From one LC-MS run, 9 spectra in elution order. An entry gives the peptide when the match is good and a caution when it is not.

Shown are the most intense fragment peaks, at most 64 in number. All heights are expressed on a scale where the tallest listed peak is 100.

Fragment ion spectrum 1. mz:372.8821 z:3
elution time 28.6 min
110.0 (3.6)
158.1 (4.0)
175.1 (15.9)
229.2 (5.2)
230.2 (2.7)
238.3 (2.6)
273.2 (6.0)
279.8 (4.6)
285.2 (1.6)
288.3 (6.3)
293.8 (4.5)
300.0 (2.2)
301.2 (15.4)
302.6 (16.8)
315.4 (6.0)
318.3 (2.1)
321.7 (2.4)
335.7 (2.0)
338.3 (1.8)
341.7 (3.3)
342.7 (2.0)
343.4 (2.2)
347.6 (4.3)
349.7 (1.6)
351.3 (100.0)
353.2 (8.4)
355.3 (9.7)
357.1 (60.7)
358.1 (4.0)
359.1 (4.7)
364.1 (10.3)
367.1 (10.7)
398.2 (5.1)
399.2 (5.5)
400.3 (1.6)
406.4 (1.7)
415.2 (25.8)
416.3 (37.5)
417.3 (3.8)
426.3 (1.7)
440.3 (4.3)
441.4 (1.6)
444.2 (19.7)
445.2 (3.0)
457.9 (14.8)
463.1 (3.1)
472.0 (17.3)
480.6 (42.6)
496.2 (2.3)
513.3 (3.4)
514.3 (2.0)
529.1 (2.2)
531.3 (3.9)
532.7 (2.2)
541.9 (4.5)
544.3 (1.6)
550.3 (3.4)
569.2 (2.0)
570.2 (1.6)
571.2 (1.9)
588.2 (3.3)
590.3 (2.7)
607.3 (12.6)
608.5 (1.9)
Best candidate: (tmt)-AREDQIR
Certainty: 95%
Not ruled out: none close
Bonds covered: 5 of 6; Protein: Cilia- and flagella-associated protein 45 (PAPYR_4908, A0ABQ8UL05); Position in protein: 348-354; Order taken from the database: R2-E3
Explained peaks:
* 175.1 = y1
* 288.3 = y2
* 301.2 = b1
* 351.3 = b4++
* 367.1 = p-H2O+++
* 415.2 = b5++
* 416.3 = y3
* 417.3 = y3 isotope
* 472.0 = b6++
* 531.3 = y4

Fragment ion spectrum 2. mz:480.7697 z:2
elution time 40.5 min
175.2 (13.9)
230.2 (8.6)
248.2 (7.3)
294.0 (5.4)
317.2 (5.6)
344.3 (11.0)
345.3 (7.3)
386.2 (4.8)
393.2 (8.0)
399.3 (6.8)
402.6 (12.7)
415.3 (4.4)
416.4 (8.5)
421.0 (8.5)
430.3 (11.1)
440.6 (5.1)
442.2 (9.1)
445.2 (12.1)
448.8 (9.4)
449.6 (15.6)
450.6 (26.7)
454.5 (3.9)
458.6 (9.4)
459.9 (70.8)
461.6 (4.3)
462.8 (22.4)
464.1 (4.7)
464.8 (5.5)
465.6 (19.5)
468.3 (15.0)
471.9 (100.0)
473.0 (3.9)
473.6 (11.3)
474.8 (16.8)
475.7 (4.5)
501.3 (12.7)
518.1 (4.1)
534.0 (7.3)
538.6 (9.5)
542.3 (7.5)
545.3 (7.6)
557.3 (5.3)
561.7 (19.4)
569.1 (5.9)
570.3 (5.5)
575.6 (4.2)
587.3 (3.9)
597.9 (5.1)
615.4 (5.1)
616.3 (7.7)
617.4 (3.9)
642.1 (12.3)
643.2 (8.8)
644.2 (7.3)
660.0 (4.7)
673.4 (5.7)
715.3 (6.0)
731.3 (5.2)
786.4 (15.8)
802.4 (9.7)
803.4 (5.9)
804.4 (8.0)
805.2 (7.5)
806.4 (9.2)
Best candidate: (tmt)-DAEVAAR
Certainty: 50%
Not ruled out: none close
Explained peaks:
* 175.2 = y1
* 416.4 = y4 or b2
* 471.9 = p-H2O++
* 715.3 = b5
* 786.4 = b6

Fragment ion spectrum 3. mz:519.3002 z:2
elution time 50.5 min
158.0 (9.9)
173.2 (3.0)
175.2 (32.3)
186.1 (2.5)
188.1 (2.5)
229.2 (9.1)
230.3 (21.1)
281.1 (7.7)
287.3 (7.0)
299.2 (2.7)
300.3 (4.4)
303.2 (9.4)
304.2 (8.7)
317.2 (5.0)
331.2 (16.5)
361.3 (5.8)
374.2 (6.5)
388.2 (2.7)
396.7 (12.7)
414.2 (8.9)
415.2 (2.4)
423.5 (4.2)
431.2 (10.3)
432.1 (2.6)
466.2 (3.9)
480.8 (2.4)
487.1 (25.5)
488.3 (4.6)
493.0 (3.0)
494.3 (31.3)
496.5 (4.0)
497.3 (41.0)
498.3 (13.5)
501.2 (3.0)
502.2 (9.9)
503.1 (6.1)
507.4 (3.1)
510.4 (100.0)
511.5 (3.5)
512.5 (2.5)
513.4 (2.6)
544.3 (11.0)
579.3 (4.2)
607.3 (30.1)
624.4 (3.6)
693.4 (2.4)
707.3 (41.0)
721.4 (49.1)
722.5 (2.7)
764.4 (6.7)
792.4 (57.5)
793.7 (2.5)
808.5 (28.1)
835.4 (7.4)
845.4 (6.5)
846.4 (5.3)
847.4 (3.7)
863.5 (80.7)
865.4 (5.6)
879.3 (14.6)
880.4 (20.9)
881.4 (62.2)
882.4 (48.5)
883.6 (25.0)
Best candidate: (tmt)-TYINAAR
Certainty: 95%
Not ruled out: none close
Bonds covered: 6 of 6; Protein: Uridylate kinase (PAPYR_3093, A0ABQ8UTF8); Position in protein: 55-61; Order taken from the database: none
Explained peaks:
* 158.0 = y1-NH3
* 175.2 = y1
* 229.2 = y2-NH3
* 299.2 = y3-H2O
* 303.2 = a1
* 317.2 = y3
* 331.2 = b1
* 414.2 = y4-NH3
* 415.2 = y4-NH3 isotope
* 431.2 = y4
* 432.1 = y4 isotope
* 466.2 = a2
* 494.3 = b2
* 510.4 = p-H2O++
* 544.3 = y5
* 579.3 = a3
* 607.3 = b3
* 693.4 = a4
* 707.3 = y6
* 721.4 = b4
* 722.5 = b4 isotope
* 792.4 = b5
* 845.4 = b6-H2O
* 863.5 = b6

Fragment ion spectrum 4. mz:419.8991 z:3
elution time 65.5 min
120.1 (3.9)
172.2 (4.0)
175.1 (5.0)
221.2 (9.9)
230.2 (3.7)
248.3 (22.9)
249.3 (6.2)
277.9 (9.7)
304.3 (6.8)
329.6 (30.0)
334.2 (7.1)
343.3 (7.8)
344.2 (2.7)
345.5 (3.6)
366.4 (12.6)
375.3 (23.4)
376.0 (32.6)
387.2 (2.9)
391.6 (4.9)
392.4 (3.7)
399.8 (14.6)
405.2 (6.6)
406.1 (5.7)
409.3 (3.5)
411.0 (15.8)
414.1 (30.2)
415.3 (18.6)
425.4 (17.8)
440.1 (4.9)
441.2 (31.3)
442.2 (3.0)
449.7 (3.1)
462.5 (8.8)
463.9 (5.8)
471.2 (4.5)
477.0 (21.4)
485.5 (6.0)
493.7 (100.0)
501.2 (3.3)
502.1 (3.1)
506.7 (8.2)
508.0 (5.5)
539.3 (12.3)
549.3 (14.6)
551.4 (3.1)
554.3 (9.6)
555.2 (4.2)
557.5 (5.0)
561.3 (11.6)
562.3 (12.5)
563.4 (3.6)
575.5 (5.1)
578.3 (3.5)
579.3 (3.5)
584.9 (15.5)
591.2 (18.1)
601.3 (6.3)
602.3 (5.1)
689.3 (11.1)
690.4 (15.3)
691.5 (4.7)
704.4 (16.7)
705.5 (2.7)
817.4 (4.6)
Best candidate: (tmt)-MTELIHER
Certainty: 95%
Not ruled out: none close
Bonds covered: 5 of 7; Protein: Serine/threonine-protein kinase sepA (PAPYR_5555, A0ABQ8UH66); Position in protein: 684-691; Order taken from the database: M1-E3
Explained peaks:
* 175.1 = y1
* 221.2 = y3++
* 277.9 = y4++
* 304.3 = y2
* 334.2 = y5++
* 409.3 = b5++
* 414.1 = p-H2O+++
* 441.2 = y3
* 442.2 = y3 isotope
* 554.3 = y4
* 555.2 = y4 isotope
* 591.2 = b3
* 704.4 = b4
* 705.5 = b4 isotope
* 817.4 = b5

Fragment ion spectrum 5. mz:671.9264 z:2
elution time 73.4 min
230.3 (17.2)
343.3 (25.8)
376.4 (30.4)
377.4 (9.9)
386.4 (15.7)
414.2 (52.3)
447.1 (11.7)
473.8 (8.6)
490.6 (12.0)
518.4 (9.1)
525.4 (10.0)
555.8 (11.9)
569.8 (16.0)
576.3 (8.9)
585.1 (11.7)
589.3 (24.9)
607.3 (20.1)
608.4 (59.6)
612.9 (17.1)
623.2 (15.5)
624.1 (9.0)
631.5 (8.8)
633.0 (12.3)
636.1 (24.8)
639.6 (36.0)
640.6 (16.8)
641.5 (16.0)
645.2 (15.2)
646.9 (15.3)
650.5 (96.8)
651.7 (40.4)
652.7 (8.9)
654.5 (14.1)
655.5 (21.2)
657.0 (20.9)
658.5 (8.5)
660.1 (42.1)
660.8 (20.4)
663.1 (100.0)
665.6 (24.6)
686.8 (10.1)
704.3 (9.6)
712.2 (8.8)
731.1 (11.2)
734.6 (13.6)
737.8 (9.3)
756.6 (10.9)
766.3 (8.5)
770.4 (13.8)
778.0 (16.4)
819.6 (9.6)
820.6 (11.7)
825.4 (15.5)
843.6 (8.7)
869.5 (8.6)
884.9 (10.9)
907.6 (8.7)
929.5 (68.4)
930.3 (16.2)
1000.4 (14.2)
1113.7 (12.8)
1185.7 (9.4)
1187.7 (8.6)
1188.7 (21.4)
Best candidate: (tmt)-LAPTAAAAAK(tmt)
Certainty: 95%
Not ruled out: none close
Bonds covered: 7 of 9; Protein: Sel1 repeat family protein (PAPYR_2191, A0ABQ8UR09); Position in protein: 419-428; Order taken from the database: P3-A5
Explained peaks:
* 343.3 = b1
* 376.4 = y1
* 377.4 = y1 isotope
* 386.4 = a2
* 414.2 = b2
* 447.1 = y2
* 518.4 = y3
* 589.3 = y4
* 660.1 = y5
* 663.1 = p-H2O++
* 825.4 = b7
* 929.5 = y8
* 930.3 = y8 isotope
* 1000.4 = y9

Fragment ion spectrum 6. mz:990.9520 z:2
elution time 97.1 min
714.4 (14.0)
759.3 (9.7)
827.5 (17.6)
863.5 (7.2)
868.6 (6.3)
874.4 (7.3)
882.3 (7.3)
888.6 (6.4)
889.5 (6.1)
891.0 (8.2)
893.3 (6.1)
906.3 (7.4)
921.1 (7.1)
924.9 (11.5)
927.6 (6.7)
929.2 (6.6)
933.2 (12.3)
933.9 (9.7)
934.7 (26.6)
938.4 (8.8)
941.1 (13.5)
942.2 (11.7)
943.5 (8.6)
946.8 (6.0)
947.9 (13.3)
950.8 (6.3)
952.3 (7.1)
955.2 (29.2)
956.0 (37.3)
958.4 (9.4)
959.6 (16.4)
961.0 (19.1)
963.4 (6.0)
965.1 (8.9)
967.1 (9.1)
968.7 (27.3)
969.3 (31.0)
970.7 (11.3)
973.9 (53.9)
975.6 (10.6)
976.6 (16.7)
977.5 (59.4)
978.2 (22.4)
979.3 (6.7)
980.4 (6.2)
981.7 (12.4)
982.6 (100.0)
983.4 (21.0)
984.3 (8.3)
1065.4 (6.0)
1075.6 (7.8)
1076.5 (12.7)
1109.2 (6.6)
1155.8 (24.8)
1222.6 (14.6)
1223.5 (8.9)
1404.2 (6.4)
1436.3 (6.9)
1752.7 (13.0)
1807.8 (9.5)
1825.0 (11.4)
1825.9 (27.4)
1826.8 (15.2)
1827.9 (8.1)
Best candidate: no reliable match

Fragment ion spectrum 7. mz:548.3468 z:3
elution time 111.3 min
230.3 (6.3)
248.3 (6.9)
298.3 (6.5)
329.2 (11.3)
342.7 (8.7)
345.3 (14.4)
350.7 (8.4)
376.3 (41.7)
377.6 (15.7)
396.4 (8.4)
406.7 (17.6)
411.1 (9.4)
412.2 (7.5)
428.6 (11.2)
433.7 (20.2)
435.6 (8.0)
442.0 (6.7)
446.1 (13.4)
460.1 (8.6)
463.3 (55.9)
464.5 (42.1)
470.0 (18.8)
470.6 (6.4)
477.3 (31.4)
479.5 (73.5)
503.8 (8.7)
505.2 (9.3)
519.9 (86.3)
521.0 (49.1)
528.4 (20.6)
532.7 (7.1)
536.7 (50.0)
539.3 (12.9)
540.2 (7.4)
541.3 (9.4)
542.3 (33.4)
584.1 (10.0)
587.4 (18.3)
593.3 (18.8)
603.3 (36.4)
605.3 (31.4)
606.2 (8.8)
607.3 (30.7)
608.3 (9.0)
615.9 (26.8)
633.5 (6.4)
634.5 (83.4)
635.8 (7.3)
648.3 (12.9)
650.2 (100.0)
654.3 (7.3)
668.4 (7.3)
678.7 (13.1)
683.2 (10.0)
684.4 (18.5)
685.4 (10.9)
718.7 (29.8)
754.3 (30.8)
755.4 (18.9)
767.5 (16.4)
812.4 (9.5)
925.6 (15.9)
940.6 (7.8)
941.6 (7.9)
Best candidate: (tmt)-LAAQAAGLLQTK(tmt)
Certainty: 98%
Not ruled out: none close
Bonds covered: 6 of 11; Protein: Branchpoint-bridging protein (PAPYR_5685, A0ABQ8UJA9); Position in protein: 11-22; Order taken from the database: L1-A5, A6-G7
Explained peaks:
* 376.3 = y1
* 396.4 = b2-H2O
* 406.7 = b7++
* 463.3 = b8++
* 477.3 = y2
* 519.9 = b9++
* 542.3 = p-H2O+++
* 584.1 = b10++
* 587.4 = y3-H2O
* 605.3 = y3
* 606.2 = y3 isotope
* 634.5 = b11++
* 684.4 = b5
* 685.4 = b5 isotope
* 925.6 = b8
* 941.6 = y7-H2O

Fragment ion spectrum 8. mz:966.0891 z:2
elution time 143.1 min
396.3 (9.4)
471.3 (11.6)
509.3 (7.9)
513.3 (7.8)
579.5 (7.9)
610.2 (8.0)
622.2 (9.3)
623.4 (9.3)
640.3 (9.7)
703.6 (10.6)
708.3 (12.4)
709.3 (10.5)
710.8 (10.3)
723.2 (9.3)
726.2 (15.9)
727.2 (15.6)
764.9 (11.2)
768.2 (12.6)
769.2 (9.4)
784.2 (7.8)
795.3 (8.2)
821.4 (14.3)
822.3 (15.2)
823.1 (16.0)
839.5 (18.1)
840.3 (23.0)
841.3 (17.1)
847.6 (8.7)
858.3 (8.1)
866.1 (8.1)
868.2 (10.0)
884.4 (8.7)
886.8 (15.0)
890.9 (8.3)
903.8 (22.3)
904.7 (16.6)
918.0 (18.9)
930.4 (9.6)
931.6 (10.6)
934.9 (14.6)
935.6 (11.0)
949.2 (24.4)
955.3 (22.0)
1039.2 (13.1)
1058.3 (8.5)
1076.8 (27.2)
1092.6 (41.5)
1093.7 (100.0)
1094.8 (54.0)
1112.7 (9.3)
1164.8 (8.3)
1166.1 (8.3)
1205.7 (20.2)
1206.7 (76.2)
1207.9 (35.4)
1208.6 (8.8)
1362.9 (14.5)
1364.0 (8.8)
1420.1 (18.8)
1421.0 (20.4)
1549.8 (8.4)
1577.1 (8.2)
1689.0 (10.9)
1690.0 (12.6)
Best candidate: none found

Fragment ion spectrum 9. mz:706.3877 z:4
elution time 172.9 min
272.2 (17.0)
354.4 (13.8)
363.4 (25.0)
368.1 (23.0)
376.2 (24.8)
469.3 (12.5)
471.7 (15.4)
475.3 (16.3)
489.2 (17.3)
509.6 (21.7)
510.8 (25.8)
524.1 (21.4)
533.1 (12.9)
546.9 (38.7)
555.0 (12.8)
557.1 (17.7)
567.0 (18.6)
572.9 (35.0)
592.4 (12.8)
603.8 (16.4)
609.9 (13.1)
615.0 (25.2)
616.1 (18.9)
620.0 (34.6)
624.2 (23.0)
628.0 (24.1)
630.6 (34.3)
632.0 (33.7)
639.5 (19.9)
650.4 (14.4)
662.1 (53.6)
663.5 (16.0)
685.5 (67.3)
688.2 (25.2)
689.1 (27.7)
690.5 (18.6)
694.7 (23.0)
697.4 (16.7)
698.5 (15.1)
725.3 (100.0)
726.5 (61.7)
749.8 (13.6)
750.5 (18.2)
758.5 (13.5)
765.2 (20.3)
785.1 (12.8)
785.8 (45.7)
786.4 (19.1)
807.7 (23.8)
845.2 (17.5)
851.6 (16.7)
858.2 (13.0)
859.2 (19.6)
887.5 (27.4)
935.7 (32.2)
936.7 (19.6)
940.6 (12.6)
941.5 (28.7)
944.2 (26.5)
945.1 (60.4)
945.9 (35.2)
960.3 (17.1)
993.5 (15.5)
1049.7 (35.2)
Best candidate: (tmt)-LHEAGLVAAFMEAFGNPLPATALPR
Certainty: 98%
Not ruled out: none close
Bonds covered: 11 of 24; Protein: DUF913 domain-containing protein (PAPYR_10854, A0ABQ8U504); Position in protein: 627-651; Order taken from the database: L1-V7, A9-F10, E12-A13, P17-L18, P19-A20, T21-L23, P24-R25
Explained peaks:
* 272.2 = y2
* 363.4 = y7++
* 475.3 = b7++
* 510.8 = b8++
* 557.1 = y5
* 620.0 = b10++
* 685.5 = b11++
* 725.3 = y7
* 726.5 = y7 isotope
* 785.8 = b13++
* 859.2 = b14++
* 887.5 = b15++
* 935.7 = y9
* 936.7 = y9 isotope
* 1049.7 = y10 or b18++

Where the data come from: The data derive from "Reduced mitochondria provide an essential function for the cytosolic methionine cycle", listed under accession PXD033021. Organism(s): Paratrimastix pyriformis. Recorded for this sample: material: cells; tmt channels: differential centrifugation subcellular fractions (LOPIT). Protease: trypsin. The spectra come from Orbitrap Fusion, and fragmentation was by CID. MS2 resolution: low (0.5 m/z tolerance).